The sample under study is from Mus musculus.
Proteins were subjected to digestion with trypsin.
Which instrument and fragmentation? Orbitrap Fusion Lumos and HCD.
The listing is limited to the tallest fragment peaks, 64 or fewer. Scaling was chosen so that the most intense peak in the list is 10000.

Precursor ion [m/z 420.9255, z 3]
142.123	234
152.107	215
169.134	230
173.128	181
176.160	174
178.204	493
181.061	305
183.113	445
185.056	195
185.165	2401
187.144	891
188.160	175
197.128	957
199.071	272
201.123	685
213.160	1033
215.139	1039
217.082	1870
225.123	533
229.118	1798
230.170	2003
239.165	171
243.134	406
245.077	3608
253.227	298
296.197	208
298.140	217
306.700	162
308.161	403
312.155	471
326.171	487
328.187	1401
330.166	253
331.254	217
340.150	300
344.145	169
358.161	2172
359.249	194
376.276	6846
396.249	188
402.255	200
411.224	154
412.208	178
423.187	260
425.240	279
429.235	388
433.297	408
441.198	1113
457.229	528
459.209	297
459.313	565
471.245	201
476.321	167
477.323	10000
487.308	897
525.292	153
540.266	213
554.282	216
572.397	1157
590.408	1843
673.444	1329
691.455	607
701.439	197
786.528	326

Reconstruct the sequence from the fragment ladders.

The precursor at m/z 420.9255, charge 3+, has a neutral mass of 1259.755 Da.

Reading the y ions from the C-terminus, with water plus a proton (19.018) as the start:
y1 376.276: +357.258 = K(+229.16)
y2 477.323: +101.047 = T
y3 590.408: +113.085 = L/I
y4 691.455: +101.047 = T
How far from the last y ion to MH+? 569.31 = residues left unassigned

b ions, from the N-terminus, starting at a proton (1.007):
b2 213.160: +212.153 = maybe L/I + V; order not shown
b3 328.187: +115.027 = D
b4 457.229: +129.042 = E

From b 457.229, y 691.455 and the neutral mass: 113.09 = L/I

So far the sequence reads {212.153}DELTLTK[TMT6plex], with masses in place of the unread parts. L = Leu or Ile.

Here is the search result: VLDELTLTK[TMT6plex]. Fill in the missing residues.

The gap of 212.153 is VL, calculated 212.152.
Whole peptide: calculated 1259.754 Da, measured 1259.755.

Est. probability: 0.99
Assignments: 376.276 y1, 477.323 y2, 239.165 y2^2, 590.408 y3, 691.455 y4, 213.160 b2, 328.187 b3, 457.229 b4, 359.249 y1-NH3, 459.313 y2-H2O, 572.397 y3-H2O, 673.444 y4-H2O, 786.528 y5-H2O, 185.165 a2, 429.235 a4, 187.144 int LT-CO, 197.128 int LT-H2O, 201.123 int LD-CO, 215.139 int LT, 217.082 int DE-CO, 225.123 int EL-H2O, 229.118 int LD, 243.134 int EL, 245.077 int DE, 340.150 int LDE-H2O, 358.161 int LDE, 459.209 int DELT, 471.245 int LDEL, 230.170 intact tag